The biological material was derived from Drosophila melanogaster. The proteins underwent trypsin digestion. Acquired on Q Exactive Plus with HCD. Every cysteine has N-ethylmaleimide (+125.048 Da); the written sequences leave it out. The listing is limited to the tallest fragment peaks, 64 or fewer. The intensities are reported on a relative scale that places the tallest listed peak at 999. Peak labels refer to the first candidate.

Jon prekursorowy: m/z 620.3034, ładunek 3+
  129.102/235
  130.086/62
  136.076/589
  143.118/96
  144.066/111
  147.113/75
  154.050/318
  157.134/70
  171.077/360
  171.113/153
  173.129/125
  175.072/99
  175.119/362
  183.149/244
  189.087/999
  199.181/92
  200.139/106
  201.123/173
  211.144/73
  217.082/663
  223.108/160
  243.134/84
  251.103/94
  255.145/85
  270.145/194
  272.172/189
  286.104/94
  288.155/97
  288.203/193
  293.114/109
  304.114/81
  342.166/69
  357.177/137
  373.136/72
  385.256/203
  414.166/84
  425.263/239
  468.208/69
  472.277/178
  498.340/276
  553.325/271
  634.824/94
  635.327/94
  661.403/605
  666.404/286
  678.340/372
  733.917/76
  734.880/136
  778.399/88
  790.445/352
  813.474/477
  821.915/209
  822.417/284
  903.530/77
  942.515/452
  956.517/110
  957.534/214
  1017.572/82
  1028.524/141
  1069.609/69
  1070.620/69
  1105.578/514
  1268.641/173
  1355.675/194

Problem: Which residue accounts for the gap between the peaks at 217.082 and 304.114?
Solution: With a residue mass of 87.032, serine (S) matches the gap of 87.032.

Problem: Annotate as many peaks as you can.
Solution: 189.087 -> a2+, 217.082 -> b2+, 136.076 -> imm(Y), 1105.578 -> y8+, 813.474 -> y6+, 942.515 -> y7+, 678.340 -> y10++, 175.119 -> y1+, 666.404 -> y5+, 822.417 -> y13++ isotope, 553.325 -> y4+, 425.263 -> y3+, 821.915 -> y13++, 1355.675 -> y10+, 270.145 -> internal SSL-H2O, 288.203 -> y2+, 1268.641 -> y9+, 201.123 -> internal SL, 223.108 -> internal SY-CO, 734.880 -> y11++, 173.129 -> internal SL-CO, 293.114 -> internal YE, 175.072 -> internal SS, 288.155 -> internal SSL, 251.103 -> internal SY, 635.327 -> y9++ isotope, 634.824 -> y9++, 286.104 -> b3-H2O+, 778.399 -> y12++, 414.166 -> internal SYY, 304.114 -> b3+, 373.136 -> b4-H2O+

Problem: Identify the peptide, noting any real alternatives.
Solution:
1) SESSLSYYEFLQHIR - firm, 99%
Looks chimeric with: AKLTNTTLNIEYILPR (3+, m/z 620.69): 200.139 -> b2+, 272.172 -> y2+, 385.256 -> y3+, 498.340 -> y4+, 661.403 -> y5+, 790.445 -> y6+, 903.530 -> y7+, 957.534 -> b9+, 1017.572 -> y8+, 1070.620 -> b10+